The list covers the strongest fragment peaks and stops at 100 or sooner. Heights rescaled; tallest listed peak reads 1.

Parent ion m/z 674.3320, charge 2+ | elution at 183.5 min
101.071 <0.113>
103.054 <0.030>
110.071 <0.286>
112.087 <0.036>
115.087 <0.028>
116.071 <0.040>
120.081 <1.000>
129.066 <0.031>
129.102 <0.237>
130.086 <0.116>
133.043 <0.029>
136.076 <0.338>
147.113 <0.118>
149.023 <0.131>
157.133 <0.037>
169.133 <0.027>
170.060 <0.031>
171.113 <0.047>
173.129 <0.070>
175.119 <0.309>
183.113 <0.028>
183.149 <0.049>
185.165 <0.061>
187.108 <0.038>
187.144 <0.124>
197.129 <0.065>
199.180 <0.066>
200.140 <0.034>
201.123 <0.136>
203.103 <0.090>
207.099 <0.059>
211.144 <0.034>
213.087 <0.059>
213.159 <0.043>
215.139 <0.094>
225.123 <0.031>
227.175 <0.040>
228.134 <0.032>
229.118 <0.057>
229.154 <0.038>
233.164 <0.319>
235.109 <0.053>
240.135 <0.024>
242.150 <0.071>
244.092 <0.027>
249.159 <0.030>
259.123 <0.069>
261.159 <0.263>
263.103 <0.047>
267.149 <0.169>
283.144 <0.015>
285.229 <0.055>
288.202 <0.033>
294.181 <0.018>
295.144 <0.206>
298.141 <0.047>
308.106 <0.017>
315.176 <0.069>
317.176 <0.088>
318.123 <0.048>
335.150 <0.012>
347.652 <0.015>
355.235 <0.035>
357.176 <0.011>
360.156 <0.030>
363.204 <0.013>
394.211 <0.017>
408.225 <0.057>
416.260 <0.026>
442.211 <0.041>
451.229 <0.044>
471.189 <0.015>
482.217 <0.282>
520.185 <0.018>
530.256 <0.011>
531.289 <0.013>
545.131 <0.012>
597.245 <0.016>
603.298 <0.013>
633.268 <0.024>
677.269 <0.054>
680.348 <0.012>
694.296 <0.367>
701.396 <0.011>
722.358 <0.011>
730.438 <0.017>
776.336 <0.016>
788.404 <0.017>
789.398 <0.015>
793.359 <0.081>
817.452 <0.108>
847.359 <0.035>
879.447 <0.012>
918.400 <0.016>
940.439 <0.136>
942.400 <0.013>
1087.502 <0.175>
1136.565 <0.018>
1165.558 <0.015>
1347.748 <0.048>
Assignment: IFFFVPDFC[Carbamidomethyl]R - 0.99
Modifications: carbamidomethylation on C9 | Elemental formula: C67H90N14O14S | Error: +1.0 ppm | Explained intensity: 51% | Residues the ladder does not order: I1-F2
Annotation: immonium R-NH3 (112.087), immonium F (120.081), immonium C(cam) (133.043), VP-CO internal (169.133), y1 (175.119), VP internal (197.129), PD internal (213.087), a2 (233.164), DF-CO internal (235.109), b2 (261.159), DF internal (263.103), FF-CO internal (267.149), FF internal (295.144), FC[Carbamidomethyl] internal (308.106), y2-NH3 (318.123), y2 (335.150), y5 2+ (347.652), PDF internal (360.156), FFV internal (394.211), b3 (408.225), FFF internal (442.211), y3 (482.217), PDFC[Carbamidomethyl] internal (520.185), y4 (597.245), y5-NH3 (677.269), y5 (694.296), y6-NH3 (776.336), y6 (793.359), y7 (940.439), y8 (1087.502)

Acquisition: The sample analysed here came from Schistosoma mansoni. The protein sample was treated with trypsin for digestion.